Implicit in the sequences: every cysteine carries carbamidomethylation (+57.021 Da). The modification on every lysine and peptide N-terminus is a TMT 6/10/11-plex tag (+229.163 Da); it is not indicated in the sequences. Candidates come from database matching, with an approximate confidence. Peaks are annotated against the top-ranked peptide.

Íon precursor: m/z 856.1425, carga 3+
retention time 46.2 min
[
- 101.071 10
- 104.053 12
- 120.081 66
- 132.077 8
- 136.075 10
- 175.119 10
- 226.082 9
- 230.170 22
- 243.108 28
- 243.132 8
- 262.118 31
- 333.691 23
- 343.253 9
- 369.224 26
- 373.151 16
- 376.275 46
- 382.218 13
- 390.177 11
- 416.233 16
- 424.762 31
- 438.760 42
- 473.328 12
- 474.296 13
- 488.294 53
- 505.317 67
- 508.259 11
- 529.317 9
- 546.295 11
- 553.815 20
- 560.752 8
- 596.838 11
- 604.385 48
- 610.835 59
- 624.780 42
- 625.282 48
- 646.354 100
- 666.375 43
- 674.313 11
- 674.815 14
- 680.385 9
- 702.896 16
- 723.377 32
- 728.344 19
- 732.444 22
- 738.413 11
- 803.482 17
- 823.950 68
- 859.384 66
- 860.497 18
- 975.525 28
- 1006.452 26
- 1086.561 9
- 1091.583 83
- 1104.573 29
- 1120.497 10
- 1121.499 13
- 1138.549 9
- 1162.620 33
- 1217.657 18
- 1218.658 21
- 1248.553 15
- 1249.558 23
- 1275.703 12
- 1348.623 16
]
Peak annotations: 104.053 (imm(M)), 175.119 (y(1)+), 230.170 (whole tag), 333.691 (b(4)++), 369.224 (y(3)+), 382.218 (b(5)++), 416.233 (b(2)+), 438.760 (b(6)++), 488.294 (b(7)++), 529.317 (b(3)+), 546.295 (y(11)++), 553.815 (b(8)++), 610.835 (b(9)++), 646.354 (b(10)++), 666.375 (b(4)+), 702.896 (b(11)++), 723.377 (y(7)+), 738.413 (b(12)++), 1091.583 (y(11)+), 1162.620 (y(12)+), 1275.703 (y(13)+)
Interpretation: ADLHPLVMNAIAPGTLPAGEPPR [firm]
Bonds covered: 14 of 22

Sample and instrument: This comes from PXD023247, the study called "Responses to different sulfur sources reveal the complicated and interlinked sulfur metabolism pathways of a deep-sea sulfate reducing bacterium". The origin of the sample is Oceanidesulfovibrio marinus. Experimental condition: run type: fraction series; strain: CS1; material: cells. Digestion enzyme: trypsin. Recorded with HCD fragmentation (instrument: Q Exactive Plus).